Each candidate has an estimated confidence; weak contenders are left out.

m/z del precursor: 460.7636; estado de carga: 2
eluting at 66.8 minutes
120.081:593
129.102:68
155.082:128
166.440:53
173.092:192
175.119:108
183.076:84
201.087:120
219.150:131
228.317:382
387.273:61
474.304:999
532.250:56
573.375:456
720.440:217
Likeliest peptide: EAFVSLVR
Confidence: 99%
Mods: none; Elemental formula: C42H69N11O12; Calculated mass: 919.5127 Da; Intensity explained: 78%; Bonds covered: 5 of 7; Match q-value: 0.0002; Organism: Kingella kingae; Measured neutral mass: 919.513 Da
What each peak is:
474.30,y4
120.08,F immonium
573.38,y5
720.44,y6
173.09,a2
201.09,b2
175.12,y1
183.08,b2-H2O
387.27,y3

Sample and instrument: The specimen is from Kingella kingae PYKK081. The sample: strain: KK03; genotype: wild type; material: purified type IV pili; medium: chocolate agar. The digest was prepared with trypsin. Spectrometer: Orbitrap Exploris 480.